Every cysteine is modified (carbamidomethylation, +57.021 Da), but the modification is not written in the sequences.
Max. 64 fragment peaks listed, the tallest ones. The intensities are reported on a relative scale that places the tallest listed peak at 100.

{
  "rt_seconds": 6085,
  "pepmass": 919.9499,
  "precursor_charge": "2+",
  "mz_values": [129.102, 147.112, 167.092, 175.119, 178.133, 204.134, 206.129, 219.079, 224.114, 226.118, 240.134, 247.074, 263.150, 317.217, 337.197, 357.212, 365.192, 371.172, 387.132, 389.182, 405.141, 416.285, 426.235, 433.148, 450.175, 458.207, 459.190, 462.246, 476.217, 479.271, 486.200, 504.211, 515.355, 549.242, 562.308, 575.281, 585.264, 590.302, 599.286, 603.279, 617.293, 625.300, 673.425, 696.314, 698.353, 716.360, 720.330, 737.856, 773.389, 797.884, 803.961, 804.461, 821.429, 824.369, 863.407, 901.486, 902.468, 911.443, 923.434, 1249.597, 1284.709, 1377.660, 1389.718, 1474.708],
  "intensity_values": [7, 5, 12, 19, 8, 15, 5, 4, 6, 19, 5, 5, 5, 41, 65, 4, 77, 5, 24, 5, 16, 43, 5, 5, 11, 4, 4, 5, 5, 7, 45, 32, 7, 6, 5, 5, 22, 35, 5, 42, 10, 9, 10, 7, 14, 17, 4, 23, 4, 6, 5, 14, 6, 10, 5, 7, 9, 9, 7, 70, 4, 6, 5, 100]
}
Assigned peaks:
y_1: 175.119
internal-PQ: 226.118
a_4: 337.197
b_4: 365.192
internal-PTQV: 426.235
y_3-17: 433.148
y_3: 450.175
b_5: 462.246
y_4: 549.242
a_6: 562.308
b_6: 590.302
y_10^2+: 625.300
y_5: 696.314
y_12^2+: 737.856
y_6: 824.369
y_15^2+: 863.407
prec-17^2+: 911.443
y_7: 923.434
y_10: 1249.597
y_11: 1377.660
b_13: 1389.718
y_12: 1474.708
Proposed sequence: LGGHPQPTQVQFVCDR, probability 99%
Modifications: only the fixed ones
Precursor error: -2.2 ppm
Intensity explained: 50%
From protein: Host cell factor 1 (HCFC1, P51610)
Protein positions: 1037-1052
Taxon: Homo sapiens
Stretches of unproven order: G2-H4, P7-Q9, C14-D15

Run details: The sample comes from Homo sapiens. The experiment used HCD for fragmentation.